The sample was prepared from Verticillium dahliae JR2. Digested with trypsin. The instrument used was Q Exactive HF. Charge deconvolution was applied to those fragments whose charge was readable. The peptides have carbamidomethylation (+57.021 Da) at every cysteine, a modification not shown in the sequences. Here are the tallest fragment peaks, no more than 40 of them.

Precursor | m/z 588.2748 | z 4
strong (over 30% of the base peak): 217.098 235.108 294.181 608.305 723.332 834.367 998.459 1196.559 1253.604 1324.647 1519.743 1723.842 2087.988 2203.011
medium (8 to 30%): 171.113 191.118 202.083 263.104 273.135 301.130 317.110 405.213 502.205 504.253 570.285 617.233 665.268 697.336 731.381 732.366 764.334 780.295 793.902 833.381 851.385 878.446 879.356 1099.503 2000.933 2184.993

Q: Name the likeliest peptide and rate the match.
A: FDSNYHYVKPTFQDGQEFK (confidence 99%)

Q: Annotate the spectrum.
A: 294.181 y2; 608.305 y5; 723.332 y6; 851.385 y7; 998.459 y8; 1099.503 y9; 1196.559 y10; 1324.647 y11; 793.902 y13²⁺; 1723.842 y14; 2000.933 y16; 2087.988 y17; 2203.011 y18; 263.104 b2; 405.213 y3-H2O; 833.381 y7-H2O; 834.367 y7-NH3; 2184.993 y18-H2O; 235.108 a2; 202.083 SN internal; 273.135 YH-CO internal; 301.130 YH internal; 317.110 DSN internal; 502.205 SNYH internal

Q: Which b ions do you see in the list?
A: b2.

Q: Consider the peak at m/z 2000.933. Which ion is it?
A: Peak m/z 2000.933 -> y16: the last 16 residues (NYHYVKPTFQDGQEFK), charge 1+.

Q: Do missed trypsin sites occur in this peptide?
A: Zero.

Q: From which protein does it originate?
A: 5-methyltetrahydropteroyltriglutamate--homocysteine S-methyltransferase (BJF96_g7492, A0A2J8FR33), residues 117 to 135.